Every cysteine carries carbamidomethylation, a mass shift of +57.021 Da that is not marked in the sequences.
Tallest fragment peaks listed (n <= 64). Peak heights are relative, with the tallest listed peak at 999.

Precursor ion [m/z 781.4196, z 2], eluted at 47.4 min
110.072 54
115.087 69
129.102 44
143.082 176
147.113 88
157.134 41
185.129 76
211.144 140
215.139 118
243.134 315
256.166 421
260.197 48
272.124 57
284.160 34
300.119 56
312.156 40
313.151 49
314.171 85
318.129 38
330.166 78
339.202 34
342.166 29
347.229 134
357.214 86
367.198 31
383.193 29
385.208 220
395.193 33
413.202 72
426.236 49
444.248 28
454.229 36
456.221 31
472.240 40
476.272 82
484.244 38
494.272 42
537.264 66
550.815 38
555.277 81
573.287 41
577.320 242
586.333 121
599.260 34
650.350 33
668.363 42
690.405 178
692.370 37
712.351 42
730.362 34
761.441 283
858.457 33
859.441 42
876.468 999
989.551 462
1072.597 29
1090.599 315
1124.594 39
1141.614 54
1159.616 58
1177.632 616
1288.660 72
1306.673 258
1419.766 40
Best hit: AALESTLN[Deamidated]AITESLK, high, 99%
Molecular formula: C67H116N16O26; Monoisotopic mass: 1560.8247 Da; Mass error: -0.0 ppm; Share of listed intensity explained: 84%; Observed mass: 1560.825 Da; Order not shown by the fragments: none
Ion assignments:
a2 115.087
y1-H2O 129.102
b2 143.082
y1 147.113
internal AL-CO 157.134
internal AL 185.129
internal TL 215.139
internal LE 243.134
b3 256.166
y2 260.197
internal EST-H2O 300.119
internal LES-H2O 312.156
internal ALE 314.171
internal EST 318.129
internal LES 330.166
y3 347.229
a4 357.214
b4-H2O 367.198
b4 385.208
a5 444.248
b5-H2O 454.229
b5 472.240
y4 476.272
b6-H2O 555.277
b6 573.287
y5 577.320
b7-H2O 668.363
y6 690.405
y7 761.441
y8-H2O 858.457
y8-NH3 859.441
y8 876.468
y9 989.551
y10-H2O 1072.597
y10 1090.599
y11-H2O 1159.616
y11 1177.632
y12-H2O 1288.660
y12 1306.673
y13 1419.766

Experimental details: Sample from Photorhabdus laumondii. The study examines how the Hfq-dependent small RNA ArcZ controls specialized metabolite production in entomopathogenic bacteria by base-pairing with the mRNA of the repressor HexA. Label-free proteomics of bacterial cell pellets was used alongside transcriptomics to describe the regulon. Cleaved with trypsin. Data were collected on Q Exactive.